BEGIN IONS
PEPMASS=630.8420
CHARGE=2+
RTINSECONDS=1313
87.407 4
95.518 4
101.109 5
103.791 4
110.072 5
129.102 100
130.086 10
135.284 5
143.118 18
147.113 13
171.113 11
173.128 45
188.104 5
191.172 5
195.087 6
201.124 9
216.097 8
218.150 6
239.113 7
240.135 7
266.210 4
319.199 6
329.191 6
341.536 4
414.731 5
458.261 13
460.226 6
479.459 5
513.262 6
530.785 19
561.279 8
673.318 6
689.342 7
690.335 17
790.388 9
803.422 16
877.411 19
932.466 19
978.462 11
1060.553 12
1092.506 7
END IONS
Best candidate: SLKEIQENTAK - firm, 99%
Monoisotopic mass: 1259.6721 Da | Intensity explained: 66% | Bond coverage: 8 of 10 | Order taken from the database: S1-L2, Q6-E7
What each peak is:
147.113 → y(1)
218.150 → y(2)
319.199 → y(3)
690.335 → y(6)
803.422 → y(7)
932.466 → y(8)
1060.553 → y(9)
530.785 → y(9)(2+)
201.124 → b(2)
458.261 → b(4)
414.731 → b(7)(2+)
129.102 → y(1)-18
130.086 → y(1)-17
673.318 → y(6)-17
513.262 → b(9)-18(2+)
173.128 → a(2)
188.104 → internal NT-28
216.097 → internal NT
101.109 → K immonium

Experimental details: Species sampled: Mus musculus. Sample conditions: strain: C57BL/6; material: testis extract; genotype: Mael knockout; time: 3 months of age; treatment: anti-ORF1p immunoprecipitation; rnase treatment: RNase A, T1 and I. Cleaved with trypsin. Mass spectrometer: Q Exactive. Fragmentation method: HCD.